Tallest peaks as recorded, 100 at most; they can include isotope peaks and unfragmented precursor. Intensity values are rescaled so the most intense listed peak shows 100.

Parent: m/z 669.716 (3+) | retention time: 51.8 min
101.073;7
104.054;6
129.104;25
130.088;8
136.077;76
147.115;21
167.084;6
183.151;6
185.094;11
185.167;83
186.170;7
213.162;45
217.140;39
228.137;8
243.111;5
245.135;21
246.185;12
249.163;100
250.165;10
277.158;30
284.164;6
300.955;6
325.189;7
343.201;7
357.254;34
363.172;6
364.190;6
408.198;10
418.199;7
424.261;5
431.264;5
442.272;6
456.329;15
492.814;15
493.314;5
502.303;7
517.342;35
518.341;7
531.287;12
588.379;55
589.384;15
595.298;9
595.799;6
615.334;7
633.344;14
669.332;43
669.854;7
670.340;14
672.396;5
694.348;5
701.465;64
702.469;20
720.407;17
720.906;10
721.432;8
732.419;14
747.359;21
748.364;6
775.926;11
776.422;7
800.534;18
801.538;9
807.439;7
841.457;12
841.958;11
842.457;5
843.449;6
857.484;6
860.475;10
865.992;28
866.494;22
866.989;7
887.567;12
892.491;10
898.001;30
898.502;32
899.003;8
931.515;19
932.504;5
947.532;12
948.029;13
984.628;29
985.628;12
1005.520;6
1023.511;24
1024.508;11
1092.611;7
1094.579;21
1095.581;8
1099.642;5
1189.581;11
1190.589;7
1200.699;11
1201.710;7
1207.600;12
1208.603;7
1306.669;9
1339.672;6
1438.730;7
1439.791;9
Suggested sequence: LYSSDKLTDPSVIAGTIVK
Probability correct: 0.99
Modifications: none | Chemical formula: C90H151N21O30 | Theoretical neutral mass: 2006.0936 Da | Bond coverage: 14 of 18 | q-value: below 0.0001 | Order taken from the database: S4-K6, G15-I17
Peak assignments: 129.10 y1-H2O | 130.09 y1-NH3 | 136.08 Y immonium | 147.12 y1 | 167.08 internal PS-H2O | 185.09 internal PS | 246.19 y2 | 249.16 a2 | 250.17 a2 isotope | 277.16 b2 | 284.16 internal PSV | 343.20 internal IAGT | 364.19 b3 | 418.20 internal SSDK | 492.81 y10 2+ | 493.31 y10 2+ isotope | 517.34 y5 | 518.34 y5 isotope | 588.38 y6 | 589.38 y6 isotope | 595.30 b11-H2O 2+ | 595.80 b11-H2O 2+ isotope | 694.35 b6 | 701.47 y7 | 702.47 y7 isotope | 800.53 y8 | 801.54 y8 isotope | 807.44 b7 | 857.48 y17-NH3 2+ | 865.99 y17 2+ | 866.49 y17 2+ isotope | 866.99 y17 2+ 2nd isotope | 887.57 y9 | 947.53 y18 2+ | 948.03 y18 2+ isotope | 984.63 y10 | 985.63 y10 isotope | 1023.51 b9 | 1024.51 b9 isotope | 1099.64 y11 | 1189.58 b11-H2O | 1190.59 b11-H2O isotope | 1200.70 y12 | 1201.71 y12 isotope | 1207.60 b11 | 1208.60 b11 isotope | 1306.67 b12
Likely also present: LVLNQPIHSLGYTDVPLK/3 at m/z 669.72, with 213.16 b2 | 357.25 y3 | 672.40 y6 | 892.49 y8 | 1092.61 y10

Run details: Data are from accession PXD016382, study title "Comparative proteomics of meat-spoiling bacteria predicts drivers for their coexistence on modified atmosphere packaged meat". Sample details: material: bacterial cells; medium: meat simulation medium; time: exponential growth phase. For digestion, trypsin was used. MS/MS on Q Exactive HF-X, fragmentation by HCD.